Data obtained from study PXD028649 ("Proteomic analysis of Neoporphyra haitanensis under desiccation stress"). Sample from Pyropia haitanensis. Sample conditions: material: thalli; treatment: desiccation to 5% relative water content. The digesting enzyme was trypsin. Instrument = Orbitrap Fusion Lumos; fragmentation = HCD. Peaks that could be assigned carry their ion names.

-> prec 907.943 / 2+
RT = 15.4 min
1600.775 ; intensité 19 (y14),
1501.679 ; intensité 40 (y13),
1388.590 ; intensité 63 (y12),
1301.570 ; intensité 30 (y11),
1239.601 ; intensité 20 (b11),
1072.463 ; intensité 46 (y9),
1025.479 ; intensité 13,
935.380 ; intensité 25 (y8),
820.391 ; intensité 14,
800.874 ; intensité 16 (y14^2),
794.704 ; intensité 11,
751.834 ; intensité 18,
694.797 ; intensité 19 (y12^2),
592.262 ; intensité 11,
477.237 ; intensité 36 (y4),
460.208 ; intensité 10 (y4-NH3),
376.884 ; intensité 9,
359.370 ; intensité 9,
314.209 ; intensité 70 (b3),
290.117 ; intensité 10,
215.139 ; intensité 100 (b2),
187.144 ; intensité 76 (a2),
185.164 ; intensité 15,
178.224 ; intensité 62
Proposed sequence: TIVISTQHDDEVSNEK
Posterior probability: 0.99
Mods: none; Share of listed intensity explained: 77%; Bonds covered: 8 of 15; Residues the ladder does not order: T1-I2, T6-Q7, D9-E11, S13-K16